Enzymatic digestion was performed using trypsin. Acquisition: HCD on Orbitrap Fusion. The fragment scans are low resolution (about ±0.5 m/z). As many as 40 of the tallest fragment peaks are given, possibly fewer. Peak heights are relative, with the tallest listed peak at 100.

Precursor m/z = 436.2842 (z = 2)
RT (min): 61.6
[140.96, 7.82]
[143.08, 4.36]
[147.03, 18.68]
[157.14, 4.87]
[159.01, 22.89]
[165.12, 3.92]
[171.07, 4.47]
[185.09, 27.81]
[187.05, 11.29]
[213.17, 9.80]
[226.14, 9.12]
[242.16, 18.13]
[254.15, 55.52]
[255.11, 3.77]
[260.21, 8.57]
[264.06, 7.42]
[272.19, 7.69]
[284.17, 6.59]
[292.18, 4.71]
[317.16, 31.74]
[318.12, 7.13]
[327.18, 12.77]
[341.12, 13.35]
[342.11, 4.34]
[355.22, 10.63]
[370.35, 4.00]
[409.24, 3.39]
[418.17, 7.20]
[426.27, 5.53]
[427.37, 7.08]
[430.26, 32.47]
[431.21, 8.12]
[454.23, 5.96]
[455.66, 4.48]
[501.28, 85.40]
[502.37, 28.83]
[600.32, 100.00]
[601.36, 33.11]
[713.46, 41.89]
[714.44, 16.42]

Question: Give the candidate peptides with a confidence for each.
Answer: GTLVALGLK, almost certain, 99%

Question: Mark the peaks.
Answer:
600.32,y6
501.28,y5
254.15,b3-H2O
713.46,y7
601.36,y6 isotope
430.26,y4
317.16,y3
502.37,y5 isotope
159.01,b2
147.03,y1
242.16,y2-H2O
714.44,y7 isotope
260.21,y2
431.21,y4 isotope
140.96,b2-H2O
272.19,b3
427.37,parent-H2O++

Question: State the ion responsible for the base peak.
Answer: The m/z 600.32 peak is y6, meaning the last 6 residues (VALGLK), charge 1+.